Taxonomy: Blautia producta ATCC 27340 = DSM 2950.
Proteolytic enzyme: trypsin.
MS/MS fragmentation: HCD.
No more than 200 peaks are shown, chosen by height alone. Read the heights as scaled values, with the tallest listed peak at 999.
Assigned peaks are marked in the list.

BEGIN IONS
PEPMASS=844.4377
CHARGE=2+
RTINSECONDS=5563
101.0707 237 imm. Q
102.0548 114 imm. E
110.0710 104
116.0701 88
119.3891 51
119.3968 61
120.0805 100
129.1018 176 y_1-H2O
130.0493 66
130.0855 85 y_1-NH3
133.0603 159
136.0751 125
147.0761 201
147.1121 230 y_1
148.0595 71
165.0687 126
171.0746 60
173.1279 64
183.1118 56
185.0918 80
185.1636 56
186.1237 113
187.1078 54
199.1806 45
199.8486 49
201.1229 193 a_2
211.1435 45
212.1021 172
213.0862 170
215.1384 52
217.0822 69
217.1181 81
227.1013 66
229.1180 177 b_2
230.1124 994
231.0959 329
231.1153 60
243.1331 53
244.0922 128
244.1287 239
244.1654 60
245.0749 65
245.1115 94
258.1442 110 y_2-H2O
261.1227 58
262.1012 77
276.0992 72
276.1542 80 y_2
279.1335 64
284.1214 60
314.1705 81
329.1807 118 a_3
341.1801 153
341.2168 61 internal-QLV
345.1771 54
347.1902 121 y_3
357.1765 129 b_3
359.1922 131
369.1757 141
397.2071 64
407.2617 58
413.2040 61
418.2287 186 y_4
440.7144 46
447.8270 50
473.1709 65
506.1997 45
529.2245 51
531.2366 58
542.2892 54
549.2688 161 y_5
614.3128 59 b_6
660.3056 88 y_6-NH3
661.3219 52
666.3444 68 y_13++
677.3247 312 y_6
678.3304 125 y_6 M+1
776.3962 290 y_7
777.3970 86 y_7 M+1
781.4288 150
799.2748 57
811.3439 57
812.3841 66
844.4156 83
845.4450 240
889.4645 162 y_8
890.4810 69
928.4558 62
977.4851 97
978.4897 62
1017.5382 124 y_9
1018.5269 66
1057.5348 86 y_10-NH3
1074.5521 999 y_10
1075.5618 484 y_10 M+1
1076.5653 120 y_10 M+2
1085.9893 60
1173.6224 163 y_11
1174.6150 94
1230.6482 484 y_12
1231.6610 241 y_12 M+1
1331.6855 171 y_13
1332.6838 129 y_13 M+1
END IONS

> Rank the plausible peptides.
{"LDQTGVGQLVQMAAEK": 0.99}

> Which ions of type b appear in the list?
b2, b3 and b6.

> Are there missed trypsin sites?
No, none.

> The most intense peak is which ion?
Peak m/z 1074.5521 -> y_10: the last 10 residues (GQLVQMAAEK), charge 1+.

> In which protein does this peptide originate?
Pyruvate, phosphate dikinase (ppdK, A0ABX6JF43), residues 803 to 818.